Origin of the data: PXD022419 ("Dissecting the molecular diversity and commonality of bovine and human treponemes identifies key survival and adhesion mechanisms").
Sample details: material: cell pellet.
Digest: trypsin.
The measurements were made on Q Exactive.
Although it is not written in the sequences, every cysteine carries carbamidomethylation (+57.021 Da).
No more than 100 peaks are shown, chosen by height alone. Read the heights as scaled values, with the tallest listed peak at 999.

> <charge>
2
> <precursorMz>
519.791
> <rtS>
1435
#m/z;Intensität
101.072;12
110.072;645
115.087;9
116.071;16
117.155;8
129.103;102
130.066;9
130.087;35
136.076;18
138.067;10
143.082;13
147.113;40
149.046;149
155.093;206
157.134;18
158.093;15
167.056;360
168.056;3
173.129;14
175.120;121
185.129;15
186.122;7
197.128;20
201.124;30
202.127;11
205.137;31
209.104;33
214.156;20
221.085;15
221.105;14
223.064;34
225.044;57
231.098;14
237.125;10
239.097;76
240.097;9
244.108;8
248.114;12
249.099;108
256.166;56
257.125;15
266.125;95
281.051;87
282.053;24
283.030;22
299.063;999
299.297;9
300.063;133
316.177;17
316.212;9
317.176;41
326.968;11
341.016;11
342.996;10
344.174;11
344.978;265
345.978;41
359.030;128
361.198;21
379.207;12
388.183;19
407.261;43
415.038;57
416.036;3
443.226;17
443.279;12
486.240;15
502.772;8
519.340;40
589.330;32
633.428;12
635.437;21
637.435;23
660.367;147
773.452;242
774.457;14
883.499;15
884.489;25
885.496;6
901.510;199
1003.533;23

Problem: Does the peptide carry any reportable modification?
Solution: The answer is no.

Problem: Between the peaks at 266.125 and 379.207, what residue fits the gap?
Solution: The distance between the peaks is 113.082, which fits the residue mass of leucine or isoleucine (L/I), 113.084.

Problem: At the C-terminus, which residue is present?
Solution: It is arginine (R).

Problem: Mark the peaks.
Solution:
ion	m/z
y1 +R	175.120
y5	589.330
y6 +A	660.367
y7 +I	773.452
y8 +Q	901.510
b2 +HQ	266.125
b3 +I	379.207
y1-NH3	158.093
y3-NH3	388.183
y8-H2O	883.499
y8-NH3	884.489
b2-H2O	248.114
b2-NH3	249.099
b3-H2O	361.198
internal IAA	256.166
imm Q	101.072
imm H	110.072
y7 13C	774.457
y8-NH3 13C	885.496

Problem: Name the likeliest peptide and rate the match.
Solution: HQIAALTER
How sure: 0.99
Not ruled out: -

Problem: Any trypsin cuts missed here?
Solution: It has none.